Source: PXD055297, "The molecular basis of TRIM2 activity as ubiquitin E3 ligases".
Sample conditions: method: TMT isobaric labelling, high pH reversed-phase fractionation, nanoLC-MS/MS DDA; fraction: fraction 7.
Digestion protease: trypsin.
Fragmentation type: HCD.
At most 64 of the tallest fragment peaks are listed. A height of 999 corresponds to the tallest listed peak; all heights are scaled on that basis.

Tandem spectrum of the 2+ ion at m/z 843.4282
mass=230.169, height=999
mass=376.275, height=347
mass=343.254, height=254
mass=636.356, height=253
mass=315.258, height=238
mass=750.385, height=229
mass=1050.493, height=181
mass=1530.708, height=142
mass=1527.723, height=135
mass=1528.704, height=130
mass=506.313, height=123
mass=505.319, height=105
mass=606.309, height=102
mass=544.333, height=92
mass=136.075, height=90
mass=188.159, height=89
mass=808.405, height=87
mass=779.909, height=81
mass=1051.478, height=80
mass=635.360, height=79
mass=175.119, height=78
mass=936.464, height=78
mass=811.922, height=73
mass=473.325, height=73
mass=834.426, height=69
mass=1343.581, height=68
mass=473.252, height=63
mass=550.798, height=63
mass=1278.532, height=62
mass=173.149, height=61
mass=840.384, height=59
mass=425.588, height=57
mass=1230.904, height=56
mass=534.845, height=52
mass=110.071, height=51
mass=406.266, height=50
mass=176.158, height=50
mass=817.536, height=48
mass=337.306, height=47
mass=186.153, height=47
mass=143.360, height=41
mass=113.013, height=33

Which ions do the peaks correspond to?
376.28: y_1+ +K[TMT6plex]; 505.32: y_2+ +E; 636.36: y_3+ +M; 808.41: y_5+ +GD; 936.46: y_6+ +Q; 1051.48: y_7+ +D; 1343.58: y_9+ +YE; 343.25: b_1+ +[TMT6plex]-I; 506.31: b_2+ +Y; 635.36: b_3+ +E; 750.39: b_4+ +D; 1050.49: b_7+ +QGD; 315.26: a_1+; 834.43: precursor-H2O++; 136.08: imm Y; 230.17: cleaved tag

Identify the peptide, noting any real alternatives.
[TMT6plex]-IYEDQGDMEK[TMT6plex] (high)